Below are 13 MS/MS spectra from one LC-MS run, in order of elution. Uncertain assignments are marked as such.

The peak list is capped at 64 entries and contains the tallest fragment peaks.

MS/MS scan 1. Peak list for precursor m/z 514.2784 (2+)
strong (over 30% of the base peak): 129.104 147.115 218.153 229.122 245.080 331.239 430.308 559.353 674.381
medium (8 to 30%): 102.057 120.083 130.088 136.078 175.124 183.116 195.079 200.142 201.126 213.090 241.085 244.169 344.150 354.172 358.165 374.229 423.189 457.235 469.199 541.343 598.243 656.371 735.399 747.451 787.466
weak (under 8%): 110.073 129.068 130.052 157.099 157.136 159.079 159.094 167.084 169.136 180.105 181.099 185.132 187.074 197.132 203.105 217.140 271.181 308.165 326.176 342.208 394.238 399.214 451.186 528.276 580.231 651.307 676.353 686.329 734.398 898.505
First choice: EE[Dehydrated]LDEVIAK
How sure: 0.50
Next best: E[Dehydrated]ELDEVIAK, 0.40
Annotated peaks (first sequence):
  102.057 a1
  129.104 y1-18
  130.088 y1-17
  147.115 y1
  157.136 int(IA-28)
  185.132 int(IA)
  200.142 y2-18
  201.126 y2-17
  213.090 a2
  218.153 y2
  229.122 int(LD)
  241.085 b2
  245.080 int(DE)
  326.176 a3
  331.239 y3
  342.208 int(EVI)
  344.150 int(DEV)
  354.172 b3
  358.165 int(LDE)
  394.238 y7^2
  430.308 y4
  451.186 b4-18
  457.235 int(LDEV)
  469.199 b4
  541.343 y5-18
  559.353 y5
  580.231 b5-18
  598.243 b5
  656.371 y6-18
  674.381 y6
  787.466 y7
  898.505 y8

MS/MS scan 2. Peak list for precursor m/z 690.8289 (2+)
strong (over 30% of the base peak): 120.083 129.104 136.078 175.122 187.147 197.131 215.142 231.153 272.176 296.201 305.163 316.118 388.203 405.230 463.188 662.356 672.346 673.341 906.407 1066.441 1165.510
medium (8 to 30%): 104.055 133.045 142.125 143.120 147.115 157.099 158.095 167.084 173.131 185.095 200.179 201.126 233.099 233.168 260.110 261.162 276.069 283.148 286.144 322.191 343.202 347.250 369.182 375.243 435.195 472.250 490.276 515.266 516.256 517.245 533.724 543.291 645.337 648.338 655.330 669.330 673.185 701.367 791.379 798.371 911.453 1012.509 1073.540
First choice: LTVC[Carbamidomethyl]DEFNEPR as its M+1 isotope
How sure: 0.99
Next best: none close
Annotated peaks:
  120.083 Imm-F
  133.045 Imm-C(cam)
  158.095 y1-17
  175.122 y1
  187.147 a2
  197.131 b2-18
  215.142 b2
  272.176 y2
  296.201 b3-18
  515.266 y4
  533.724 y8^2
  791.379 y6
  906.407 y7
  1066.441 y8
  1165.510 y9

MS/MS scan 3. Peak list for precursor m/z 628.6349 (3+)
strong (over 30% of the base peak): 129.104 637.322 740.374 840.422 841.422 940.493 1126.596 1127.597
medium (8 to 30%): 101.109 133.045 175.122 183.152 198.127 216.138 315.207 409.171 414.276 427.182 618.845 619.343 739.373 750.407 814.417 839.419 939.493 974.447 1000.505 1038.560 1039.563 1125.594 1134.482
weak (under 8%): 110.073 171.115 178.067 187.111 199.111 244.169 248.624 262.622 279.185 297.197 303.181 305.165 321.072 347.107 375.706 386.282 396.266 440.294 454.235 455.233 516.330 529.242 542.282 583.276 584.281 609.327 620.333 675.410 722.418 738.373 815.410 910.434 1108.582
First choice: HGMTPIIC[Carbamidomethyl]C[Carbamidomethyl]GET[Dehydrated]LEQR
How sure: 0.40
Next best: HGMTPIIC[Carbamidomethyl]C[Carbamidomethyl]GETLE[Dehydrated]QR, 0.25; HGMTPIIC[Carbamidomethyl]C[Carbamidomethyl]GE[Dehydrated]TLEQR, 0.25
Annotated peaks (first sequence):
  110.073 Imm-H
  133.045 Imm-C(cam)
  175.122 y1
  262.622 b5^2
  303.181 y2
  375.706 b7^2
  409.171 b4-18
  427.182 b4
  609.327 a6
  637.322 b6
  740.374 y6-17
  750.407 b7
  814.417 y7
  910.434 b8
  974.447 y8
  1134.482 y9

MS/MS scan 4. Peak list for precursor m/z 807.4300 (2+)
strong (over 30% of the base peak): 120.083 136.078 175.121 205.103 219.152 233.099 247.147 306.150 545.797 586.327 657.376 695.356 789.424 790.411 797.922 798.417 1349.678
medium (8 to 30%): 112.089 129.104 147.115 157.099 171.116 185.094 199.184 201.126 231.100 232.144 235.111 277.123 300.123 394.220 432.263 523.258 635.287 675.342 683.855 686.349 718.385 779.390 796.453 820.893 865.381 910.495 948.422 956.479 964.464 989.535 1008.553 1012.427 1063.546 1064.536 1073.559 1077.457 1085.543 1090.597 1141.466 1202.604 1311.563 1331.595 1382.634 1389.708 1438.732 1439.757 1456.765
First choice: FVFEYNRPQSIGR as its M+1 isotope
How sure: 0.99
Next best: none close
Annotated peaks:
  112.089 Imm-R-17
  120.083 Imm-F
  136.078 Imm-Y
  171.116 int(IG)
  175.121 y1
  201.126 int(SI)
  219.152 a2
  232.144 y2
  247.147 b2
  277.123 int(FE)
  394.220 b3
  432.263 y4
  523.258 b4
  545.797 y9^2
  657.376 y6
  675.342 y11-17^2
  683.855 y11^2
  796.453 y7-17
  797.922 parent-18^2
  798.417 parent-17^2
  910.495 y8-17
  956.479 b7
  1073.559 y9-17
  1090.597 y9
  1202.604 y10-17
  1349.678 y11-17
  1438.732 b12

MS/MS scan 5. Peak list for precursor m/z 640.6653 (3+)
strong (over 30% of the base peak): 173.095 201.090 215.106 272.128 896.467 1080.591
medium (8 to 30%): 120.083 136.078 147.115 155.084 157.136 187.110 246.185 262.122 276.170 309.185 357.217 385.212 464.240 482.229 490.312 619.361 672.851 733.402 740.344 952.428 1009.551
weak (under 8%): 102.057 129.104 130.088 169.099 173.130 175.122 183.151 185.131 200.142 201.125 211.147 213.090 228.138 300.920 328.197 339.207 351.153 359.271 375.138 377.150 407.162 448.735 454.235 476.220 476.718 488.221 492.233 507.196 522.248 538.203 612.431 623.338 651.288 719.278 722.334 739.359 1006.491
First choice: VDFNVPLQDGKISDDTR as its M+1 isotope
How sure: 0.60
Next best: none close
Annotated peaks:
  120.083 Imm-F
  175.122 y1
  187.110 a2
  215.106 b2
  276.170 y2
  339.207 int(PLQ)
  377.150 int(DFN)
  454.235 int(PLQD)
  476.220 b4
  488.221 y4-18
  672.851 y12^2
  896.467 b8-17
  1006.491 y9

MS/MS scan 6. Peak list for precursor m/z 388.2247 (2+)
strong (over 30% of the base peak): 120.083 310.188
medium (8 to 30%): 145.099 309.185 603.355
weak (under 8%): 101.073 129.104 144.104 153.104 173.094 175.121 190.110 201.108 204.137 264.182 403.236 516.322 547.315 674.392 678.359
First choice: TASLVER
How sure: 0.90
Next best: none close
Annotated peaks:
  145.099 a2
  173.094 b2
  175.121 y1
  403.236 y3
  516.322 y4
  603.355 y5
  674.392 y6

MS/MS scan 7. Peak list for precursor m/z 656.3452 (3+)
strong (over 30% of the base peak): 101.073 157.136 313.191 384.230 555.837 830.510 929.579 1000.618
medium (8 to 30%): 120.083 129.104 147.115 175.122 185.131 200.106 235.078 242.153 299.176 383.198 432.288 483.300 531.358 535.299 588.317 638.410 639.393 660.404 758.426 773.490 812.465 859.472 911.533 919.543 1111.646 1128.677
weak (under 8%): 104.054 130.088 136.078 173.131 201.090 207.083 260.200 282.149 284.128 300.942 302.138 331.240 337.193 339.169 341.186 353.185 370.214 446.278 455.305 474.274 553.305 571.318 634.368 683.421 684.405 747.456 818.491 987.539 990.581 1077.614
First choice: FKADLIMC[Carbamidomethyl]GATGLNAVER as its M+1 isotope
How sure: 0.85
Next best: none close
Annotated peaks:
  104.054 Imm-M
  120.083 Imm-F
  175.122 y1
  474.274 y4
  588.317 y5
  758.426 y7
  859.472 y8
  987.539 y10

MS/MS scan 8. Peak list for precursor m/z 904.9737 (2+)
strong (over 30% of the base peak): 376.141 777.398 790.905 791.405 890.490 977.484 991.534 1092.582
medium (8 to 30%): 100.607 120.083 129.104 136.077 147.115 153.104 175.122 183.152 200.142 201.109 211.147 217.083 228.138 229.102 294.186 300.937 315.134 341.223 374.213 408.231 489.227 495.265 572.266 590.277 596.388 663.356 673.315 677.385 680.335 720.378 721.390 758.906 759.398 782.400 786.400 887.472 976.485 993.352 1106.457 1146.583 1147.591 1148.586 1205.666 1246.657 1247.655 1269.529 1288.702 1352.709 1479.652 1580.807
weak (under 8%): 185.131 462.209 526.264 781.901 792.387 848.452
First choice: AGVPMM[Oxidation]LTTLGGPASNFK as its M+1 isotope
How sure: 0.98
Next best: none close
Annotated peaks:
  120.083 Imm-F
  129.104 y1-18
  147.115 y1
  200.142 a3
  228.138 b3
  294.186 y2
  376.141 int(PMM[Oxidation])
  408.231 y3
  489.227 int(PMM[Oxidation]L)
  495.265 y4
  590.277 int(PMM[Oxidation]LT)
  663.356 y6
  720.378 y7
  758.906 y15-64^2
  759.398 y8-18
  777.398 y8
  781.901 y15-18^2
  782.400 y15-17^2
  790.905 y15^2
  791.405 y15^2 13C
  890.490 y9
  991.534 y10
  1092.582 y11
  1205.666 y12
  1288.702 y13-64
  1352.709 y13
  1580.807 y15

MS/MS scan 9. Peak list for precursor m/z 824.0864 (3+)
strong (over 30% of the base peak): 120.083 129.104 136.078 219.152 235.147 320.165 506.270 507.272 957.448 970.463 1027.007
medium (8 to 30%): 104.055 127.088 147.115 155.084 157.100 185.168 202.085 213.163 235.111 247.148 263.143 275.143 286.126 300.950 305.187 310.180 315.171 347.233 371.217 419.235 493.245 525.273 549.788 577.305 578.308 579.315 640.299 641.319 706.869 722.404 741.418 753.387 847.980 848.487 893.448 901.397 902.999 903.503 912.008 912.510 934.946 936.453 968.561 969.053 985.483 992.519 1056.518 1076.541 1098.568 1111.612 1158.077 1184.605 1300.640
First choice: ALGREENSQISNLVGM[Oxidation]LDGYSAK as its M+2 isotope
How sure: 0.75
Next best: ALGREENSQISN[Deamidated]LVGM[Oxidation]LDGYSAK as its M+1 isotope, 0.10
Annotated peaks (first sequence):
  104.055 Imm-M
  129.104 y1-18
  136.078 Imm-Y
  147.115 y1
  263.143 y5^2
  305.187 y3
  315.171 int(ISN)
  320.165 b6-17^2
  493.245 b9^2
  525.273 y5
  549.788 b10^2
  640.299 y6
  641.319 b12-18^2
  706.869 b13^2
  753.387 y7
  893.448 y9-64
  957.448 y9
  985.483 b9
  992.519 y10-64
  1056.518 y10
  1098.568 b10

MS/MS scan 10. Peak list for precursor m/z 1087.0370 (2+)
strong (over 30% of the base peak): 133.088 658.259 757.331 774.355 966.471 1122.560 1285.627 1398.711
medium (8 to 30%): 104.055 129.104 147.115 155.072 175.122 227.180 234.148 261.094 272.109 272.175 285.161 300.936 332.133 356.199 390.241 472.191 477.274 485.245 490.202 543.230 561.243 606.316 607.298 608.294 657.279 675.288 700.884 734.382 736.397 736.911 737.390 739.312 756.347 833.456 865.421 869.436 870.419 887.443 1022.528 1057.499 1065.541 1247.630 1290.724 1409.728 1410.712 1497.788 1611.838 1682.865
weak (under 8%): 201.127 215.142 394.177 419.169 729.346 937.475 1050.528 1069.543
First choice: GTMEAANVLYGVTMQESGVSK as its M+1 isotope
How sure: 0.99
Next best: none close
Annotated peaks:
  104.055 Imm-M
  129.104 y1-18
  147.115 y1
  201.127 int(VT)
  234.148 y2
  261.094 int(ME)
  272.109 b3-18
  285.161 int(ANV)
  332.133 int(MEA)
  356.199 int(AANV)
  390.241 y4
  419.169 b4
  472.191 b5-18
  477.274 y5
  490.202 b5
  543.230 b6-18
  561.243 b6
  606.316 y6
  657.279 b7-18
  658.259 b7-17
  675.288 b7
  734.382 y7
  756.347 b8-18
  757.331 b8-17
  774.355 b8
  865.421 y8
  869.436 b9-18
  870.419 b9-17
  887.443 b9
  966.471 y9
  1065.541 y10
  1122.560 y11
  1285.627 y12
  1398.711 y13
  1497.788 y14
  1611.838 y15
  1682.865 y16

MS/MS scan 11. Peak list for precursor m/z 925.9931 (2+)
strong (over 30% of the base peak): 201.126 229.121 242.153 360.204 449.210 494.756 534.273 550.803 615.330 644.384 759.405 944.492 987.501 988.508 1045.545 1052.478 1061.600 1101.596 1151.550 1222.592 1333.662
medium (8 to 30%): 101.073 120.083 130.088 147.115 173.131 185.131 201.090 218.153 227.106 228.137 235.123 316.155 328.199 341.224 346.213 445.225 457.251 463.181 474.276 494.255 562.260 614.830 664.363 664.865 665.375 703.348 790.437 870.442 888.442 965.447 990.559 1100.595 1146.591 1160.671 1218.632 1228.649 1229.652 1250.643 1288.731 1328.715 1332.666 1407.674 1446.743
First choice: AEFDVQVASLTNDITVK as its M+1 isotope
How sure: 0.90
Next best: none close
Annotated peaks:
  101.073 Imm-Q
  120.083 Imm-F
  130.088 y1-17
  147.115 y1
  201.090 b2
  562.260 b5
  790.437 y7
  990.559 y9
  1061.600 y10
  1160.671 y11
  1288.731 y12

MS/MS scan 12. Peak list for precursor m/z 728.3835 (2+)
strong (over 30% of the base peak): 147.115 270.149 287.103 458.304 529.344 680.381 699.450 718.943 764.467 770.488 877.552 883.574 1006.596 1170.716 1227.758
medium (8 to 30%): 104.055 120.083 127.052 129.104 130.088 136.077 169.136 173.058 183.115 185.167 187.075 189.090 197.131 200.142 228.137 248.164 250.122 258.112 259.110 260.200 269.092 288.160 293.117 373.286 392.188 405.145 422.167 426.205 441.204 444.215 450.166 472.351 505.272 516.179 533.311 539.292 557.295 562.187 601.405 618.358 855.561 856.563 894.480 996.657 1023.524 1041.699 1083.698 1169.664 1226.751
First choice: N[Deamidated]GNYELYEVLIK
How sure: 0.95
Next best: none close
Annotated peaks:
  129.104 y1-18
  130.088 y1-17
  136.077 Imm-Y
  147.115 y1
  173.058 b2
  259.110 a3
  260.200 y2
  269.092 b3-18
  287.103 b3
  373.286 y3
  392.188 int(YEV)
  450.166 b4
  472.351 y4
  505.272 int(LYEV)
  562.187 b5-17
  601.405 y5
  764.467 y6
  877.552 y7
  1006.596 y8
  1169.664 y9

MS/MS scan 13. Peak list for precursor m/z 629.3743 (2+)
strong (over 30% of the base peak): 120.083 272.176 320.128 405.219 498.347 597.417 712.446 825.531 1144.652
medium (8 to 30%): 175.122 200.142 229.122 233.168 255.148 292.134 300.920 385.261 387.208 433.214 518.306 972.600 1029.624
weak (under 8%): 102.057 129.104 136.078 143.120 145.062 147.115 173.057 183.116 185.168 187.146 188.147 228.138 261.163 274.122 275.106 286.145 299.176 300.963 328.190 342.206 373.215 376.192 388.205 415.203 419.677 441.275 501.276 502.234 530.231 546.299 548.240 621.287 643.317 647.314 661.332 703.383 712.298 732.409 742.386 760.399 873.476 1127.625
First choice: LN[Deamidated]GFIDVLIPR
How sure: 0.99
Next best: none close
Annotated peaks:
  120.083 Imm-F
  145.062 int(N[Deamidated]G-28)
  173.057 int(N[Deamidated]G)
  175.122 y1
  229.122 b2
  233.168 int(FI-28)
  255.148 y2-17
  261.163 int(FI)
  272.176 y2
  286.145 b3
  320.128 int(N[Deamidated]GF)
  328.190 int(IDV)
  376.192 int(FID)
  385.261 y3
  405.219 a4
  415.203 b4-18
  433.214 b4
  441.275 int(IDVL)
  498.347 y4
  518.306 a5
  546.299 b5
  597.417 y5
  643.317 b6-18
  661.332 b6
  712.446 y6
  742.386 b7-18
  760.399 b7
  825.531 y7
  873.476 b8
  972.600 y8
  1029.624 y9
  1127.625 y10-17
  1144.652 y10

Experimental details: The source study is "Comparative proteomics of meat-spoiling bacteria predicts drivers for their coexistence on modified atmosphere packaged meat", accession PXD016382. Sample conditions: material: bacterial cells; medium: meat simulation medium; time: exponential growth phase. Enzymatic digestion was performed using trypsin. Spectra from Q Exactive HF-X, fragmentation method HCD.